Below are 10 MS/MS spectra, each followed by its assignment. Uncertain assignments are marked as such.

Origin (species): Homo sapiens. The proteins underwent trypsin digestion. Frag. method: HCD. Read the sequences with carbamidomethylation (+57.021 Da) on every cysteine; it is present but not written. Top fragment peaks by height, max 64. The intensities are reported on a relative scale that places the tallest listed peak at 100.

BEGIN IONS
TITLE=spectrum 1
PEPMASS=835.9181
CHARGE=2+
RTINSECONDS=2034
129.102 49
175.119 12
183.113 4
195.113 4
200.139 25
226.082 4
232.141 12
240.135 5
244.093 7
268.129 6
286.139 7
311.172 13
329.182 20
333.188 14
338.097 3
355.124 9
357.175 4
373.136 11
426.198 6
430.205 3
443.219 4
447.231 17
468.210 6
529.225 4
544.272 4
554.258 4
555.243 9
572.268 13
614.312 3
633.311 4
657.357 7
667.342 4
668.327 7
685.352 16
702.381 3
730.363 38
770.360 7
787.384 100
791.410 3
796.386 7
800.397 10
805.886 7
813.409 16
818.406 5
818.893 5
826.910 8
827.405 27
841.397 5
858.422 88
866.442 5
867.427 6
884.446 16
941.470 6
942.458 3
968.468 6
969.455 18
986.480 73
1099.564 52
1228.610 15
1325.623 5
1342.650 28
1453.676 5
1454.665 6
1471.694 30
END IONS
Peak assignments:
* 175.12 = y1 +R
* 232.14 = y2 +G
* 333.19 = y3 +T
* 447.23 = y4 +N
* 633.31 = y5 +W
* 730.36 = y6 +P
* 787.38 = y7 +G
* 858.42 = y8 +A
* 986.48 = y9 +Q
* 1099.56 = y10 +L
* 1228.61 = y11 +E
* 1342.65 = y12 +N
* 1471.69 = y13 +E
* 800.40 = y14²⁺ +K
* 200.14 = b2 +AK
* 329.18 = b3 +E
* 572.27 = b5 +NE
* 685.35 = b6 +L
* 813.41 = b7 +Q
* 884.45 = b8 +A
* 941.47 = b9 +G
* 430.21 = y4-NH3
* 770.36 = y7-NH3
* 841.40 = y8-NH3
* 968.47 = y9-H2O
* 969.46 = y9-NH3
* 1325.62 = y12-NH3
* 1453.68 = y13-H2O
* 1454.67 = y13-NH3
* 183.11 = b2-NH3
* 311.17 = b3-H2O
* 426.20 = b4-NH3
* 554.26 = b5-H2O
* 555.24 = b5-NH3
* 667.34 = b6-H2O
* 668.33 = b6-NH3
* 796.39 = b7-NH3
* 866.44 = b8-H2O
* 867.43 = b8-NH3
* 544.27 = a5
* 657.36 = a6
* 826.91 = prec-H2O²⁺
* 827.41 = prec-NH3²⁺
* 226.08 = internal EN-H2O
* 244.09 = internal EN
* 355.12 = internal ENE-H2O
* 357.18 = internal NEL
* 373.14 = internal ENE
Assignment: AKENELQAGPWNTGR
How sure: 0.99
PTMs: none
Elemental formula: C71H111N23O24
Calculated mass: 1669.8172 Da
Explained intensity: 87%
Backbone bonds with an ion: 14 of 14
Neutral mass: 1669.822 Da
Residues whose order the peaks leave open: none

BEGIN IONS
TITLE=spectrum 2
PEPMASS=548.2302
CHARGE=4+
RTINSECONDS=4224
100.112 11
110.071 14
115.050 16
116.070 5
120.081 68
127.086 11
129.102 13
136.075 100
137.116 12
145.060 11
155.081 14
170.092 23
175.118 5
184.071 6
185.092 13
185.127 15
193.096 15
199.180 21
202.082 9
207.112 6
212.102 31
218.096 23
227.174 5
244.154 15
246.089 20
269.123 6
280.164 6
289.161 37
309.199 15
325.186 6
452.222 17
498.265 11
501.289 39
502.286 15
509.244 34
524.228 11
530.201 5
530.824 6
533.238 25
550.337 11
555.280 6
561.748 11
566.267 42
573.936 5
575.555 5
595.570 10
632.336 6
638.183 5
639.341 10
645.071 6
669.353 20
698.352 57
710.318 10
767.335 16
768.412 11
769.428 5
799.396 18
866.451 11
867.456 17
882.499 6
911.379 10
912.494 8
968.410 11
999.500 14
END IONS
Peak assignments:
* 175.12 = y1 +R
* 289.16 = y3 +GG
* 452.22 = y4 +Y
* 509.24 = y5 +G
* 566.27 = y6 +G
* 710.32 = y8 +GS
* 767.34 = y9 +G
* 968.41 = y12 +GGS
* 533.24 = y13²⁺ +P
* 561.75 = y14²⁺ +G
* 246.09 = b2 +NM
* 524.23 = y13-H2O²⁺
* 218.10 = a2
* 184.07 = internal GGS-H2O
* 202.08 = internal GGS
* 212.10 = internal GGP
* 269.12 = internal GPGG
* 136.08 = immonium Y
Assignment: NMGGPYGGGNYGPGGSGGSGGYGGR
How sure: 0.99
PTMs: none
Elemental formula: C90H128N30O33S
Calculated mass: 2188.8981 Da
Explained intensity: 40%
Backbone bonds with an ion: 11 of 24
Neutral mass: 2188.892 Da
Residues whose order the peaks leave open: N1-M2, G3-Y11, G14-S16, G18-S19

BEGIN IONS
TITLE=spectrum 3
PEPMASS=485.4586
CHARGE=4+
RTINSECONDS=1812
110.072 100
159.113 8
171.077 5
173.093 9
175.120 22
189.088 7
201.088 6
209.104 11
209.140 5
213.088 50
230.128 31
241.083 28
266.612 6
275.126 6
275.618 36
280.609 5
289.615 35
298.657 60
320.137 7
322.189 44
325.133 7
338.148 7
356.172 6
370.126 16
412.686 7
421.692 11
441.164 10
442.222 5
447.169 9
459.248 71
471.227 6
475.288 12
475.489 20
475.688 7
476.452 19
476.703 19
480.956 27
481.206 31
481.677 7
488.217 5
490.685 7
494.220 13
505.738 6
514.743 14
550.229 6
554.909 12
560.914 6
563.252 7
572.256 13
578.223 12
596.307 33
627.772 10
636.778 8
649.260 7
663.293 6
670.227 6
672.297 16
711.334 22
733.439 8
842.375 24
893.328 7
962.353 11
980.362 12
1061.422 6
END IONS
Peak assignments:
* 175.12 = y1 +R
* 322.19 = y2 +F
* 459.25 = y3 +H
* 230.13 = y3²⁺
* 596.31 = y4 +H
* 298.66 = y4²⁺
* 711.33 = y5 +D
* 356.17 = y5²⁺
* 842.38 = y6 +M
* 421.69 = y6²⁺
* 471.23 = y7²⁺ +V
* 514.74 = y8²⁺ +S
* 572.26 = y9²⁺ +D
* 636.78 = y10²⁺ +E
* 672.30 = y11²⁺ +A
* 494.22 = y12³⁺ +H
* 560.91 = y14³⁺ +EA
* 442.22 = y3-NH3
* 412.69 = y6-H2O²⁺
* 505.74 = y8-H2O²⁺
* 563.25 = y9-H2O²⁺
* 627.77 = y10-H2O²⁺
* 663.29 = y11-H2O²⁺
* 241.08 = b2-H2O
* 370.13 = b3-H2O
* 441.16 = b4-H2O
* 578.22 = b5-H2O
* 289.62 = b5-H2O²⁺
* 649.26 = b6-H2O
* 325.13 = b6-H2O²⁺
* 893.33 = b8-H2O
* 447.17 = b8-H2O²⁺
* 980.36 = b9-H2O
* 490.69 = b9-H2O²⁺
* 480.96 = prec-H2O⁴⁺
* 481.21 = prec-NH3⁴⁺
* 173.09 = internal EA-CO
* 201.09 = internal EA
* 209.10 = internal AH
* 275.13 = internal HH
* 320.14 = internal EAH-H2O
* 338.15 = internal EAH
* 110.07 = immonium H
Assignment: (+42.01)-SEEAHAEDSVMDHHFR
How sure: 0.99
PTMs: acetylation on the N-terminus
Elemental formula: C80H115N25O30S
Calculated mass: 1937.7962 Da
Explained intensity: 75%
Backbone bonds with an ion: 13 of 15
Neutral mass: 1937.805 Da
Residues whose order the peaks leave open: S1-E2, E3-A4

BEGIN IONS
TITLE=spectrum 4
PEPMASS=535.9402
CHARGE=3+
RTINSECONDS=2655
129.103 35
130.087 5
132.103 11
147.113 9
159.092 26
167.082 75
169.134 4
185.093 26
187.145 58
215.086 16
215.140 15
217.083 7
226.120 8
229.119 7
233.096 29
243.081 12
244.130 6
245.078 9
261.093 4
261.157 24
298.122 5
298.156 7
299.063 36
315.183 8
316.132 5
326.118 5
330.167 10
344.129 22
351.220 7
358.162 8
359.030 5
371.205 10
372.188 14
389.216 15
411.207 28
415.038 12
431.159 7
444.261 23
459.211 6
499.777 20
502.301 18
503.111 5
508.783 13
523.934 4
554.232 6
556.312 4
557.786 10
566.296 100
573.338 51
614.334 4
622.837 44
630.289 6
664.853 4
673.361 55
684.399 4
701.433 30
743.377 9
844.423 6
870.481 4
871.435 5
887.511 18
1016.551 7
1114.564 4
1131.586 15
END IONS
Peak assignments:
* 147.11 = y1 +K
* 261.16 = y2 +N
* 389.22 = y3 +Q
* 502.30 = y4 +I
* 573.34 = y5 +A
* 701.43 = y6 +K
* 351.22 = y6²⁺
* 887.51 = y7 +W
* 444.26 = y7²⁺
* 1016.55 = y8 +E
* 508.78 = y8²⁺
* 1131.59 = y9 +D
* 566.30 = y9²⁺
* 622.84 = y10²⁺ +L
* 673.36 = y11²⁺ +T
* 261.09 = b2 +EM
* 129.10 = y1-H2O
* 130.09 = y1-NH3
* 244.13 = y2-NH3
* 371.21 = y3-H2O
* 372.19 = y3-NH3
* 556.31 = y5-NH3
* 870.48 = y7-NH3
* 499.78 = y8-H2O²⁺
* 1114.56 = y9-NH3
* 557.79 = y9-NH3²⁺
* 664.85 = y11-NH3²⁺
* 243.08 = b2-H2O
* 344.13 = b3-H2O
* 233.10 = a2
* 187.15 = internal TL-CO
* 215.14 = internal TL
* 217.08 = internal DE-CO
* 229.12 = internal LD
* 245.08 = internal DE
* 298.12 = internal EW-H2O
* 315.18 = internal WK
* 316.13 = internal EW
* 330.17 = internal TLD
* 358.16 = internal LDE
* 431.16 = internal DEW
* 459.21 = internal TLDE
* 159.09 = immonium W
Assignment: EMTLDEWKAIQNK
How sure: 0.99
PTMs: none
Elemental formula: C70H112N18O23S
Calculated mass: 1604.7868 Da
Explained intensity: 73%
Backbone bonds with an ion: 11 of 12
Neutral mass: 1604.799 Da
Residues whose order the peaks leave open: E1-M2

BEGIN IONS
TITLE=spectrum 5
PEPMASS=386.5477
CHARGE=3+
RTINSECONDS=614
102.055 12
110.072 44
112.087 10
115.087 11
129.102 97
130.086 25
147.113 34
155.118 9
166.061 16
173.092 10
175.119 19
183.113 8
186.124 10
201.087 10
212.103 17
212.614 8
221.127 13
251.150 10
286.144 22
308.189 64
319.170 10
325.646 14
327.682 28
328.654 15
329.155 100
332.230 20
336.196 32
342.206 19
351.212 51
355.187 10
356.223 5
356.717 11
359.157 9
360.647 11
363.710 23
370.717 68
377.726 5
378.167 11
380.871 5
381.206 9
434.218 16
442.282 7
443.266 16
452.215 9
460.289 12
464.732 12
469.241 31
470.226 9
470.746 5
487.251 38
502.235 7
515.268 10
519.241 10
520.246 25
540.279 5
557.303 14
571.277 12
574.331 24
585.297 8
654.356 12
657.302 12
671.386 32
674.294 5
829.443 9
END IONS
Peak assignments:
* 147.11 = y1 +K
* 332.23 = y3 +GK
* 460.29 = y4 +Q
* 574.33 = y5 +N
* 671.39 = y6 +P
* 336.20 = y6²⁺
* 515.27 = y10²⁺
* 487.25 = b5
* 129.10 = y1-H2O
* 130.09 = y1-NH3
* 443.27 = y4-NH3
* 557.30 = y5-NH3
* 654.36 = y6-NH3
* 327.68 = y6-NH3²⁺
* 470.75 = y9-H2O²⁺
* 183.11 = b2-NH3
* 469.24 = b5-H2O
* 470.23 = b5-NH3
* 380.87 = prec-NH3³⁺
* 359.16 = internal AEGT
* 102.06 = immonium E
Assignment: KAEGTPNQGKK
How sure: 0.99
PTMs: none
Elemental formula: C48H84N16O17
Calculated mass: 1156.6200 Da
Explained intensity: 38%
Backbone bonds with an ion: 6 of 10
Neutral mass: 1156.621 Da
Residues whose order the peaks leave open: A2-T5, G9-K10

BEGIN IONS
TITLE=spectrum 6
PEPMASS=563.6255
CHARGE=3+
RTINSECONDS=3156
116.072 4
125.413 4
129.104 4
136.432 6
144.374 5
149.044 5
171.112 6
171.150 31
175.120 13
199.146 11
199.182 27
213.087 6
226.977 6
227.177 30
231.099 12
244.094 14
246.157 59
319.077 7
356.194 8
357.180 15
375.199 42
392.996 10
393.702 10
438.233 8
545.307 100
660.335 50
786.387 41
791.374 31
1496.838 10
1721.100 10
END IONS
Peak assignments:
* 175.12 = y1 +R
* 246.16 = y2 +A
* 375.20 = y3 +E
* 545.31 = y5 +GL
* 660.34 = y6 +D
* 791.37 = y7 +M
* 199.15 = b2 +VV
* 786.39 = y14-H2O²⁺
* 171.15 = a2
* 171.11 = internal GL
* 199.18 = internal LL-CO
* 213.09 = internal TE-H2O
* 227.18 = internal LL
* 231.10 = internal TE
* 244.09 = internal N(+0.98)Q
* 357.18 = internal N(+0.98)QL
Assignment: VVN(+0.98)QLLTEMDGLEAR
How sure: 0.65
Alternatives: VVNQ(+0.98)LLTEMDGLEAR, 0.35
Positional isomers that this scan does not fully resolve.
Neutral mass: 1687.855 Da

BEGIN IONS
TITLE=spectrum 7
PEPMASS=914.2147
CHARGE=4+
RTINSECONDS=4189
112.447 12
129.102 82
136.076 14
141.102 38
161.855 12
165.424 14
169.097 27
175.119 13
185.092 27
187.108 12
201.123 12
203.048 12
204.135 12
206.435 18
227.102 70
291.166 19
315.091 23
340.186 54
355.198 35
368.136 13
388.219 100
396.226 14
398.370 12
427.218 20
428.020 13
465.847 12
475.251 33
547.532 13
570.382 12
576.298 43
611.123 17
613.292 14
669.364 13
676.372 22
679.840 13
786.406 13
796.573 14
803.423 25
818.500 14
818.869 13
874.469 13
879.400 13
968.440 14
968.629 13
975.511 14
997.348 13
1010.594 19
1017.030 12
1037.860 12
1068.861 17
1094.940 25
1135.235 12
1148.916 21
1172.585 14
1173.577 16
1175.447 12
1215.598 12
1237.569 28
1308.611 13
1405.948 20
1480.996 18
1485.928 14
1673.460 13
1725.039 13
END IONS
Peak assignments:
* 204.14 = y2 +GK
* 291.17 = y3 +S
* 388.22 = y4 +P
* 475.25 = y5 +S
* 576.30 = y6 +T
* 803.42 = y8 +QV
* 874.47 = y9 +A
* 975.51 = y10 +T
* 1237.57 = y12 +DM(+15.99)
* 169.10 = b2 +AP
* 355.20 = b4 +SV
* 1308.61 = b13
* 129.10 = y1-H2O
* 187.11 = y2-NH3
* 786.41 = y8-NH3
* 1173.58 = y12-CH4SO
* 141.10 = a2
* 340.19 = internal IPE
* 427.22 = internal PEIS
Assignment: APSVANVGSHCDLSLKIPEISIQDM(+15.99)TAQVTSPSGK
How sure: 0.90
PTMs: oxidation on M25
Elemental formula: C154H257N43O55S2
Calculated mass: 3652.8077 Da
Explained intensity: 45%
Backbone bonds with an ion: 12 of 34
Neutral mass: 3652.830 Da
Residues whose order the peaks leave open: A1-P2, S3-V4, A5-L13, S14-Q23, D24-M25, Q28-V29, G34-K35

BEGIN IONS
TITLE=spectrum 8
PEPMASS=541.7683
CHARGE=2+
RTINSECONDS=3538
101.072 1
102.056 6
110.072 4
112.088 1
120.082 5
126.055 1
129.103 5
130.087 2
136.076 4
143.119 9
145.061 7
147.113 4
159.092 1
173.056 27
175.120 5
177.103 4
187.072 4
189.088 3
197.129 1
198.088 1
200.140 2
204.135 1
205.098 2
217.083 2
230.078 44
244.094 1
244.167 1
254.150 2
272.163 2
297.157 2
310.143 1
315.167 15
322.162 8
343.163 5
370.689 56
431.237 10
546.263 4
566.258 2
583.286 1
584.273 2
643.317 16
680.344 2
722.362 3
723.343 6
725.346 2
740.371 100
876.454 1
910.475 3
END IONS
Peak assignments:
* 175.12 = y1 +R
* 431.24 = y3 +QQ
* 546.26 = y4 +D
* 643.32 = y5 +P
* 322.16 = y5²⁺
* 740.37 = y6 +P
* 370.69 = y6²⁺
* 910.48 = y8 +GI
* 173.06 = b1 +(+43.01)-E
* 230.08 = b2 +G
* 343.16 = b3 +I
* 722.36 = y6-H2O
* 723.34 = y6-NH3
* 145.06 = a1
* 315.17 = a3
* 244.09 = internal DQ
* 310.14 = internal PPD
* 566.26 = internal PPDQQ
* 101.07 = immonium Q
* 102.06 = immonium E
* 112.09 = immonium R-NH3
Assignment: (+43.01)-EGIPPDQQR
How sure: 0.99
PTMs: carbamylation on the N-terminus
Elemental formula: C44H71N15O17
Calculated mass: 1081.5152 Da
Explained intensity: 82%
Backbone bonds with an ion: 7 of 8
Neutral mass: 1081.522 Da
Residues whose order the peaks leave open: none

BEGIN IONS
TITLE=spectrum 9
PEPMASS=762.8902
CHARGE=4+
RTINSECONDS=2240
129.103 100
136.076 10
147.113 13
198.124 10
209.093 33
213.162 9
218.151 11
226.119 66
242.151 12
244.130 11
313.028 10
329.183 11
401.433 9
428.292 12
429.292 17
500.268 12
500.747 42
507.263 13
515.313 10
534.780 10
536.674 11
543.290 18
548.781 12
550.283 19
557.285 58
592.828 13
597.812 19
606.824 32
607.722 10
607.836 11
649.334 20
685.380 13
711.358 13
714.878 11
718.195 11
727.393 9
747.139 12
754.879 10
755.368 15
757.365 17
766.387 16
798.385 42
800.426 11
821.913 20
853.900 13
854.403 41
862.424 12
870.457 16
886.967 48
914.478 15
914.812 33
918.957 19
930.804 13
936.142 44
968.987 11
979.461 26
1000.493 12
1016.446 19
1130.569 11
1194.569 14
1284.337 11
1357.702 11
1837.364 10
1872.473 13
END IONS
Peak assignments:
* 147.11 = y1 +K
* 507.26 = y4 +NM(+15.99)V
* 979.46 = y8
* 1194.57 = y10 +SK
* 711.36 = y13²⁺ +GGL
* 754.88 = y14²⁺ +S
* 798.39 = y15²⁺ +S
* 862.42 = y16²⁺ +Q
* 918.96 = y17²⁺ +I
* 244.13 = b2 +DK
* 1000.49 = b9
* 500.75 = b9²⁺
* 557.29 = b10²⁺ +I
* 606.82 = b11²⁺ +V
* 727.39 = b13²⁺ +IQ
* 543.29 = b15³⁺ +SS
* 129.10 = y1-H2O
* 1130.57 = y10-CH4SO
* 1357.70 = y13-CH4SO
* 766.39 = y15-CH4SO²⁺
* 853.90 = y16-NH3²⁺
* 226.12 = b2-H2O
* 854.40 = b8-H2O
* 548.78 = b10-NH3²⁺
* 597.81 = b11-H2O²⁺
* 329.18 = internal IQS
Assignment: DKGTGREQQIVIQSSGGLSKDDIENM(+15.99)VK
How sure: 0.90
PTMs: oxidation on M26
Elemental formula: C125H214N38O48S
Calculated mass: 3047.5193 Da
Explained intensity: 52%
Backbone bonds with an ion: 12 of 27
Neutral mass: 3047.532 Da
Residues whose order the peaks leave open: D1-K2, G3-Q9, G16-L18, S19-K20, D21-E24, N25-V27

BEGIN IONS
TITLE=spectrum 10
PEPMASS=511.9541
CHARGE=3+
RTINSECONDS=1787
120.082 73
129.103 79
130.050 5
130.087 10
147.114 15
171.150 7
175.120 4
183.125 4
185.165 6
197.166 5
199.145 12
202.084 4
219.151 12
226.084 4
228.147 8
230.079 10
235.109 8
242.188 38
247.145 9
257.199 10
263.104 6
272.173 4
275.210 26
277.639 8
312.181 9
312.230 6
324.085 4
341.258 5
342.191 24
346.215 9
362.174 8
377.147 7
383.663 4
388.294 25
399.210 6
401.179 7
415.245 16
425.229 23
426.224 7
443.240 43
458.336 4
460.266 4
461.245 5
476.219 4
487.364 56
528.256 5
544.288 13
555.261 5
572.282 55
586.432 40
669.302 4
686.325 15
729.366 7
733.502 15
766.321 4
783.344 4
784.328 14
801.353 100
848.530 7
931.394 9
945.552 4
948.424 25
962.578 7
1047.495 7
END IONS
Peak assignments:
* 147.11 = y1 +K
* 275.21 = y2 +K
* 388.29 = y3 +L
* 487.36 = y4 +V
* 586.43 = y5 +V
* 733.50 = y6 +F
* 848.53 = y7 +D
* 962.58 = y8 +N
* 443.24 = b4
* 572.28 = b5 +E
* 686.33 = b6 +N
* 801.35 = b7 +D
* 401.18 = b7²⁺
* 948.42 = b8 +F
* 1047.50 = b9 +V
* 129.10 = y1-H2O
* 130.09 = y1-NH3
* 257.20 = y2-H2O
* 945.55 = y8-NH3
* 425.23 = b4-H2O
* 555.26 = b5-NH3
* 277.64 = b5-H2O²⁺
* 669.30 = b6-NH3
* 783.34 = b7-H2O
* 784.33 = b7-NH3
* 931.39 = b8-NH3
* 415.25 = a4
* 544.29 = a5
* 171.15 = internal VV-CO
* 199.15 = internal VV
* 202.08 = internal ND-CO
* 219.15 = internal FV-CO
* 230.08 = internal ND
* 235.11 = internal DF-CO
* 242.19 = internal LK
* 247.15 = internal FV
* 263.10 = internal DF
* 312.23 = internal VVL
* 341.26 = internal VLK
* 346.22 = internal FVV
* 362.17 = internal DFV
* 377.15 = internal NDF
* 461.25 = internal DFVV
* 476.22 = internal NDFV
* 120.08 = immonium F
Assignment: (+43.01)-RTAAENDFVVLKK
How sure: 0.99
PTMs: carbamylation on the N-terminus
Elemental formula: C67H112N20O21
Calculated mass: 1532.8311 Da
Explained intensity: 88%
Backbone bonds with an ion: 9 of 12
Neutral mass: 1532.840 Da
Residues whose order the peaks leave open: R1-A4